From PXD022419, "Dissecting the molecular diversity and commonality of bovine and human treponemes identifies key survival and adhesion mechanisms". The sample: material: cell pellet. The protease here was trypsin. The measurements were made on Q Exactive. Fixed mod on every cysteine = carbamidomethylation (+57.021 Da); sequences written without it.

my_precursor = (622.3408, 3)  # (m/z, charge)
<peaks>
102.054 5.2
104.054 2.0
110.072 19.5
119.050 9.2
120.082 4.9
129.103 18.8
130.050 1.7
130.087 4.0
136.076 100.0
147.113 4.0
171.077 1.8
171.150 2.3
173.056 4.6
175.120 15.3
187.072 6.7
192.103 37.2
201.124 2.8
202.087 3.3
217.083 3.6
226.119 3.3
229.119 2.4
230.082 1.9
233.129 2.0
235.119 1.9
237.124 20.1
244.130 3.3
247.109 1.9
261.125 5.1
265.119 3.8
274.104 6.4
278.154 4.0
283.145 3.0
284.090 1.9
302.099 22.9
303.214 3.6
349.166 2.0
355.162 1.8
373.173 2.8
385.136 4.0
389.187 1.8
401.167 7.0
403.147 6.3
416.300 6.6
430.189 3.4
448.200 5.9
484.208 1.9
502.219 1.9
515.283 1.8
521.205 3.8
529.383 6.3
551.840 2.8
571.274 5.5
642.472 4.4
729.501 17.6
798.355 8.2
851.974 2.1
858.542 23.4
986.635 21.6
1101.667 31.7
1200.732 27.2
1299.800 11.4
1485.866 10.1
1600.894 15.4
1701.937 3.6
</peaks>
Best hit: YTDGEVVDKESLILKR
Confidence: 0.99
Runners-up: nothing close
Modifications: none
Chemical formula: C82H137N21O28
Precursor error: +3.4 ppm
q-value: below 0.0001
Neutral mass: 1864.001 Da
Ion assignments: 102.05 [E immonium], 136.08 [Y immonium], 173.06 [internal DG], 175.12 [y1], 187.07 [internal GE], 201.12 [internal SL], 217.08 [internal TD], 229.12 [internal EV], 237.12 [a2], 244.13 [internal DK], 247.11 [b2-18], 265.12 [b2], 274.10 [internal TDG], 284.09 [internal DGE-18], 302.10 [internal DGE], 303.21 [y2], 355.16 [internal DKE-18], 373.17 [internal DKE], 401.17 [internal DGEV], 403.15 [internal TDGE], 416.30 [y3], 529.38 [y4], 642.47 [y5], 729.50 [y6], 858.54 [y7], 986.64 [y8], 1101.67 [y9], 1200.73 [y10], 1299.80 [y11], 1485.87 [y13], 1600.89 [y14], 1701.94 [y15]